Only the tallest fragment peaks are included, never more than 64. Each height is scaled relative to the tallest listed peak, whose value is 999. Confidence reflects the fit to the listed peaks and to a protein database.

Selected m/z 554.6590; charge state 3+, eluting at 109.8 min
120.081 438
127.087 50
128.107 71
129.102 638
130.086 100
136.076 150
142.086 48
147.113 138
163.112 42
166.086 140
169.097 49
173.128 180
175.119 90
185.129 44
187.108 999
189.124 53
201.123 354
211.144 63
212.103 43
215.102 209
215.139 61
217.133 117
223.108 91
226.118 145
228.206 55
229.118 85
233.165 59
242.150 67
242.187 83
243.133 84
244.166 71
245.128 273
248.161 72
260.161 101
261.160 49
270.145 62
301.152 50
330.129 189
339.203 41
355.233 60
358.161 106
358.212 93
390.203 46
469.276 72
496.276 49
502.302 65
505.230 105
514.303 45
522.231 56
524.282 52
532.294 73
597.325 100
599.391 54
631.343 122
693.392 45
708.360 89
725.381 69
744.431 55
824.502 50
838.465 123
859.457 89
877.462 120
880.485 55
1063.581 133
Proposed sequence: LKPFLPQLQTTFTK 99%
Theoretical neutral mass: 1660.9552 Da; Bond coverage: 8 of 13; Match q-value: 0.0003; From protein: Stalled ribosome sensor GCN1 (GCN1, Q92616); Position in protein: 2341-2354
Labelled peaks: y1 +K at 147.113, y2 +T at 248.161, y4 +TF at 496.276, y5 +T at 597.325, y6 +Q at 725.381, y7 +L at 838.465, y9 +PQ at 1063.581, y9++ at 532.294, b2 +LK at 242.187, b5 +PFL at 599.391, b7 +PQ at 824.502, y1-H2O at 129.102, y1-NH3 at 130.086, y6-NH3 at 708.360, b4-NH3 at 469.276, int(LPQ) at 339.203, int(PFL) at 358.212, Imm-F at 120.081

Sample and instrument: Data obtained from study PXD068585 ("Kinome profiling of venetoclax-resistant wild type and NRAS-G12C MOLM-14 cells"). The specimen is from Homo sapiens. Proteolysis: trypsin. Instrument: Q Exactive HF; fragmentation: HCD.